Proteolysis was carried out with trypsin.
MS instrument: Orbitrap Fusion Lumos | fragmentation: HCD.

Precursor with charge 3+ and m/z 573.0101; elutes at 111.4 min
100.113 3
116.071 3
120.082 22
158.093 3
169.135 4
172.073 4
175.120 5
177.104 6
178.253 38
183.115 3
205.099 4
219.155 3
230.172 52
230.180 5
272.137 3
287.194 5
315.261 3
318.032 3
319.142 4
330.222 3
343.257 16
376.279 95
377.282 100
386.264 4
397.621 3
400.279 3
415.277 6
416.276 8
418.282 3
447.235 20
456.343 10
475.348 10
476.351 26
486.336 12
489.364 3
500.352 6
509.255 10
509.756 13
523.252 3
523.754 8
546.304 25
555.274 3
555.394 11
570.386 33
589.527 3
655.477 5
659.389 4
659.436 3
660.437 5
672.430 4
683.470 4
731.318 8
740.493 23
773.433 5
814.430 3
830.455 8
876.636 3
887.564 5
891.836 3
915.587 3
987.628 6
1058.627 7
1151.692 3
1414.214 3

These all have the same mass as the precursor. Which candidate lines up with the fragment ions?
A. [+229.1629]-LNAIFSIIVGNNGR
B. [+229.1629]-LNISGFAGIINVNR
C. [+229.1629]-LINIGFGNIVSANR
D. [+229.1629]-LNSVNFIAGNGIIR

C, namely [+229.1629]-LINIGFGNIVSANR.

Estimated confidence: 99%
Fragment matches: 120.082: F immonium, 158.093: y1-NH3, 175.120: y1, 230.172: intact tag, 272.137: y2-NH3, 315.261: a1, 319.142: internal FGN, 343.257: b1, 447.235: y4, 456.343: b2, 546.304: y5, 570.386: b3, 655.477: a4, 659.389: y6, 683.470: b4, 740.493: b5, 773.433: y7, 830.455: y8, 887.564: b6, 1058.627: b8